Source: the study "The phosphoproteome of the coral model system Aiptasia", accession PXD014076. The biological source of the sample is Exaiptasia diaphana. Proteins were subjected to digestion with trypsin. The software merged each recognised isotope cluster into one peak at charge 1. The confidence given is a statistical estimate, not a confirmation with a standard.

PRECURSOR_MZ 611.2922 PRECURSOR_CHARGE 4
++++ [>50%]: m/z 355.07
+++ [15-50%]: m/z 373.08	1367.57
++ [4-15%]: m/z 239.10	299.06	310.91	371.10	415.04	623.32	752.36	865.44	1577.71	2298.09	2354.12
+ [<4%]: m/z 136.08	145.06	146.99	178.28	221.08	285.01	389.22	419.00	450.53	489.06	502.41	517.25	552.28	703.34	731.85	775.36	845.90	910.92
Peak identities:
389.22	y4
552.28	y5 +Y
623.32	y6 +A
752.36	y7 +E
865.44	y8 +L
2298.09	y21
145.06	b2 +SG
1367.57	b13
1577.71	b15 +PI
136.08	immonium Y
Suggested sequence: SGGSLEDQVIQTNPILEAYGNAK with a calcium ion in place of two protons (+37.947 Da) (unlocalised) - 40%
Neutral mass: 2441.140 Da